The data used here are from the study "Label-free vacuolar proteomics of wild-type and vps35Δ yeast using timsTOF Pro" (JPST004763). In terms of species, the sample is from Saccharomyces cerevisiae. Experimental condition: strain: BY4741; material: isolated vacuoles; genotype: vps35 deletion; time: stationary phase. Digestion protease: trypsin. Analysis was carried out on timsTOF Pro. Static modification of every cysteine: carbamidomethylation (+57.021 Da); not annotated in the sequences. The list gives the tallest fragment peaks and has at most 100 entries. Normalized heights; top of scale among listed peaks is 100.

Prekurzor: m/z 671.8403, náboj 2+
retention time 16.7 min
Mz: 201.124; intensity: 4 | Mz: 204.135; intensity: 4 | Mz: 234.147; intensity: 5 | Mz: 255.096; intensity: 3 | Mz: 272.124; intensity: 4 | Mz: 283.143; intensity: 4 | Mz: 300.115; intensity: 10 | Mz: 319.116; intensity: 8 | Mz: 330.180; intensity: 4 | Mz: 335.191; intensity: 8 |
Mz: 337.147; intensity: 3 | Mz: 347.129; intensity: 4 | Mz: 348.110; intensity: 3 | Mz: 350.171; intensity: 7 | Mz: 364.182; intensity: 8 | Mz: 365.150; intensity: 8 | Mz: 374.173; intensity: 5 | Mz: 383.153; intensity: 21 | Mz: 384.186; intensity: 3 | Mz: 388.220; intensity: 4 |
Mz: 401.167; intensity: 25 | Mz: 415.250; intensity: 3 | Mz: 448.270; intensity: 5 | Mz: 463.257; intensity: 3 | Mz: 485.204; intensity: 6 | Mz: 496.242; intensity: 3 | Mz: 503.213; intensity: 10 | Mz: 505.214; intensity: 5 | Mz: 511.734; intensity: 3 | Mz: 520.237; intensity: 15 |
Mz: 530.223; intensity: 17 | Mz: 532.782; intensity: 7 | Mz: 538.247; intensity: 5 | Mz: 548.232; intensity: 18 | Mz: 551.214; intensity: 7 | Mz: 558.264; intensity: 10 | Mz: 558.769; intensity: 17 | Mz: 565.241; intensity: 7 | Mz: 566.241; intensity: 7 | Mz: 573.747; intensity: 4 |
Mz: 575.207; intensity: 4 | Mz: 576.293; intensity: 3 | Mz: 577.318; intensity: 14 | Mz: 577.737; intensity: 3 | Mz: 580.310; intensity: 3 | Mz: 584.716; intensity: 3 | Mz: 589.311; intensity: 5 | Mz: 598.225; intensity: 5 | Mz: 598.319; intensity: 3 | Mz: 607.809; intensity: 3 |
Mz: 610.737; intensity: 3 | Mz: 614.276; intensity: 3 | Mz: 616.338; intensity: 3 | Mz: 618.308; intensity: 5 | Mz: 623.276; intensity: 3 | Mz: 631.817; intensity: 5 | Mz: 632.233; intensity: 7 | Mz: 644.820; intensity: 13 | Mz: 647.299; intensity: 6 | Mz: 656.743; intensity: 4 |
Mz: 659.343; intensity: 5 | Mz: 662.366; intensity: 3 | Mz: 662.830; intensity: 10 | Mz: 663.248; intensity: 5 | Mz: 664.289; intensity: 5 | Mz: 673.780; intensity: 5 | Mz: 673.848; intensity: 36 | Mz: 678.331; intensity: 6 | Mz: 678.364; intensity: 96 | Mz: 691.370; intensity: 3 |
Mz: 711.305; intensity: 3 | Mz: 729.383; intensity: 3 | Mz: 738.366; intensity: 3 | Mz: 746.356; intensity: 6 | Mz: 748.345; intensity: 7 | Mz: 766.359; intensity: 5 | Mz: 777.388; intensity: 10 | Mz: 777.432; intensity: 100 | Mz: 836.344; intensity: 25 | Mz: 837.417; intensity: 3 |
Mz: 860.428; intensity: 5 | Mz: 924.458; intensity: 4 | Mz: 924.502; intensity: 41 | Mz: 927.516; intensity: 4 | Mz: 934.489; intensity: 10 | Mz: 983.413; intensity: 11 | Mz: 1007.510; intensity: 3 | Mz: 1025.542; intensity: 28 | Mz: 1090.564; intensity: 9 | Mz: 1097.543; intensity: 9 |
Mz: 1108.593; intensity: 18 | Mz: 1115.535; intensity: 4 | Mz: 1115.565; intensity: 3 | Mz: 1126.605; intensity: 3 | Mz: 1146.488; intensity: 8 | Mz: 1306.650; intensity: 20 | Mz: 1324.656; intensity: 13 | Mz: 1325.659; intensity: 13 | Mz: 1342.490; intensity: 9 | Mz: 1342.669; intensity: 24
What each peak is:
201.124,internal VT
234.147,y2
300.115,b3-H2O
335.191,y3
350.171,internal TTF
401.167,b4-H2O
448.270,y4
538.247,a5
548.232,b5-H2O
566.241,b5
577.318,y5
647.299,b6-H2O
662.830,parent-H2O++
678.364,y6
738.366,a7
748.345,b7-H2O
766.359,b7
777.432,y7
924.502,y8
1025.542,y9
1108.593,y10-H2O
1126.605,y10
1342.669,parent
Ranking:
1. ESTTFVTELTSK	very strong, 99%
Modified residues: none
Formula: C58H95N13O23
Taxon: Saccharomyces cerevisiae
Precursor neutral mass: 1341.666 Da
Order not fixed by the main ion series: E1-S2, S11-K12